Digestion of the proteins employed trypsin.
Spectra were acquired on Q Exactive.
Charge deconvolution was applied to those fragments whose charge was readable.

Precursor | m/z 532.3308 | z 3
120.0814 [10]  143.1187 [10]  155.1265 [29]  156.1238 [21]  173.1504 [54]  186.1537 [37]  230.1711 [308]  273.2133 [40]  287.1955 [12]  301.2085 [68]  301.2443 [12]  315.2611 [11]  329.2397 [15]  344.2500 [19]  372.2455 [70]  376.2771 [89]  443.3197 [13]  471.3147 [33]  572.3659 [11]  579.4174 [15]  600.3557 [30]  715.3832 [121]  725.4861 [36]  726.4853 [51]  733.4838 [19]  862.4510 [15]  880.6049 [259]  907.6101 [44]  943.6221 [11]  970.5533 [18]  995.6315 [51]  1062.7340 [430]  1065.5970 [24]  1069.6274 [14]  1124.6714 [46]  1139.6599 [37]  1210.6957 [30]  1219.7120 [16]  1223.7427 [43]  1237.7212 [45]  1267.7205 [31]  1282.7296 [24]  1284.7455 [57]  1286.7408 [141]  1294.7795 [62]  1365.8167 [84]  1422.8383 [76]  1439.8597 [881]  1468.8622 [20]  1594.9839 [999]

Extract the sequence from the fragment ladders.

Precursor m/z = 532.3308, charge = 3+, neutral mass = 1593.971 Da.

We read the y series from the C-terminus, starting from water plus a proton (19.018):
y1 376.2771: +357.2593 = K(+229.16)
y3 880.6049: +504.3278 = a gap that may be F + K(+229.16) (this step gives no order)
y4 995.6315: +115.0266 = D
y5 1124.6714: +129.0399 = E
y6 1223.7427: +99.0713 = V
y7 1294.7795: +71.0368 = A
From the last y ion up to MH+: 300.20 = A with the terminal +229.16

b-ion series, N-terminus onward, starting at 1.007 (a proton):
b1 301.2085: +300.2012 = A with the terminal +229.16
b2 372.2455: +71.0370 = A
b3 471.3147: +99.0692 = V
b4 600.3557: +129.0410 = E
b5 715.3832: +115.0275 = D
b6 862.4510: +147.0678 = F
b7 1219.7120: +357.2610 = K(+229.16)
Gap between the last b ion and the whole peptide (MH+, less water): 357.26 = K(+229.16)

The peptide in the match is (tmt)-AAVEDFK(tmt)K(tmt), at 1593.970 Da by calculation.

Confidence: high
Fragment assignments:
  376.2771 y1
  880.6049 y3
  995.6315 y4
  1124.6714 y5
  1223.7427 y6
  1294.7795 y7
  301.2085 b1
  372.2455 b2
  471.3147 b3
  600.3557 b4
  715.3832 b5
  862.4510 b6
  1219.7120 b7
  273.2133 a1
  344.2500 a2
  443.3197 a3
  572.3659 a4
  1594.9839 parent
  120.0814 imm. F
  230.1711 tag ion